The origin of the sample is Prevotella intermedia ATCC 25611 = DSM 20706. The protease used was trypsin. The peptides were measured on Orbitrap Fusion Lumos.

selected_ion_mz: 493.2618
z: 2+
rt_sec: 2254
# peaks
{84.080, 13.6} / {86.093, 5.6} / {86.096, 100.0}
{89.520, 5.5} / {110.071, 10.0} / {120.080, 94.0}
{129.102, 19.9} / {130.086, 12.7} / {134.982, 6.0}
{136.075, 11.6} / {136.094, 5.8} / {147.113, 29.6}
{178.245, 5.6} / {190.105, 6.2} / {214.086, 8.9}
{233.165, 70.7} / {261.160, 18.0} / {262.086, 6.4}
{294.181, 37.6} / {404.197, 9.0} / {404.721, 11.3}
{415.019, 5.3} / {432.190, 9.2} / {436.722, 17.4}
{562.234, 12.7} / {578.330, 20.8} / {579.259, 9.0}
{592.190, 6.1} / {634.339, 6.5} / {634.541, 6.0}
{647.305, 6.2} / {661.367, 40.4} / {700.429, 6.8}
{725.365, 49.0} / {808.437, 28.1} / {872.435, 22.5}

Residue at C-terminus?
Lysine (K)

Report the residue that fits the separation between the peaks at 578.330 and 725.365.
gap=147.035; residue=methionine (M) with oxidation; residue mass=147.035

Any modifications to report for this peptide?
Yes, the peptide carries oxidation on M3.

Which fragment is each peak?
ion	m/z
y1 +K	147.113
y2 +F	294.181
y5 +NGI	578.330
y6 +M(ox)	725.365
y7 +F	872.435
y7++	436.722
b2 +LF	261.160
b5 +M(ox)NG	579.259
y1-H2O	129.102
y1-NH3	130.086
y6-CH4SO	661.367
y7-CH4SO	808.437
y7-CH4SO++	404.721
b5-NH3	562.234
a2	233.165
int. M(ox)N	262.086
int. M(ox)NGI	432.190
immonium K-NH3	84.080
immonium L/I	86.096
immonium F	120.080

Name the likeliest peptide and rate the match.
LFM(ox)NGIFK (prob. 99%)